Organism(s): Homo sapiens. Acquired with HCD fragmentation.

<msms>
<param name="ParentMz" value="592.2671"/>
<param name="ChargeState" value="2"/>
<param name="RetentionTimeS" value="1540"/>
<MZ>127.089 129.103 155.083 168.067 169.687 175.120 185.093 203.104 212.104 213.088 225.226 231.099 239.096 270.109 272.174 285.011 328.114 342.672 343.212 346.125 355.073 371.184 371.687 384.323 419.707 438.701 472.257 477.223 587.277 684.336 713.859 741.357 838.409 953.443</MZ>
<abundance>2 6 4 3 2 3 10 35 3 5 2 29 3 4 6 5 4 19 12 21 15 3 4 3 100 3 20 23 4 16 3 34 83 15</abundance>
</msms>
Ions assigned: y1+ (175.12), y2+ (272.17), y3+ (343.21), y4+ (472.26), y5+ (587.28), y6+ (684.34), y6++ (342.67), y7+ (741.36), y7++ (371.18), y8+ (838.41), y8++ (419.71), y9+ (953.44), y9++ (477.22), b2+ (231.10), b3+ (346.13), b2-H2O+ (213.09), b3-H2O+ (328.11), a2+ (203.10), int(PG-CO) (127.09), int(PG) (155.08), int(DPG) (270.11)
Sequence: TEDPGPDEAPR 99%
PTMs: none | Chemical formula: C48H74N14O21 | Matched intensity: 88% | Backbone bonds with an ion: 9 of 10 | Observed mass: 1182.520 Da